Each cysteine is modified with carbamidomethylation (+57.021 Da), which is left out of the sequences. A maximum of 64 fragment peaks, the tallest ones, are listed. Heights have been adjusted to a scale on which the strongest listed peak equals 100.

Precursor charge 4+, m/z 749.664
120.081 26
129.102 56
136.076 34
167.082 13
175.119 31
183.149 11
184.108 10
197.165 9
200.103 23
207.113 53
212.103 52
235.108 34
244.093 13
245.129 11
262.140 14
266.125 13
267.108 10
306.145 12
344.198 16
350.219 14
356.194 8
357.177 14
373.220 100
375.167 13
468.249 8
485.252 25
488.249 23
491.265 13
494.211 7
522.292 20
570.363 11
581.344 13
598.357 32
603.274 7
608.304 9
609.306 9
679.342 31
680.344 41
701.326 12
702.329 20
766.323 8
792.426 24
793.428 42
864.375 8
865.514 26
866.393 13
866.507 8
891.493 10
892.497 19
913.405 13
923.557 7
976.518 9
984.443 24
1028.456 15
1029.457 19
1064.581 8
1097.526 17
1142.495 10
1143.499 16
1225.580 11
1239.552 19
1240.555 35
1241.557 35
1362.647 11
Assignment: KLENIPISGKDVLLIHQIAFYDDPTR (0.90)
Mods: none
Explained intensity: 29%
Cleavages seen: 10 of 25
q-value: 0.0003
From protein: (R)-2-hydroxyglutaryl-CoA dehydratase, beta subunit, putative (TDE_0389, Q73QQ4)
Position in protein: 211-236
Taxon: Treponema denticola
Neutral mass: 2994.627 Da
Marked peaks:
m/z 120.08: imm. F
m/z 136.08: imm. Y
m/z 175.12: y1
m/z 356.19: y3-NH3
m/z 357.18: internal LEN
m/z 373.22: y3
m/z 468.25: b4-NH3
m/z 488.25: y4
m/z 570.36: a5
m/z 598.36: b5
m/z 603.27: y5
m/z 913.41: y7
m/z 984.44: y8
m/z 1097.53: y9
m/z 1225.58: y10
m/z 1362.65: y11

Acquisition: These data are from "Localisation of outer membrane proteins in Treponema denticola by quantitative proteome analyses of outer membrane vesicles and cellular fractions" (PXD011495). Sample from Treponema denticola ATCC 35405. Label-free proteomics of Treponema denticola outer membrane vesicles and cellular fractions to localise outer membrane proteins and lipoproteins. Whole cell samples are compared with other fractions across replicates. The digest was prepared with trypsin. Instrument and fragmentation method: Q Exactive, HCD.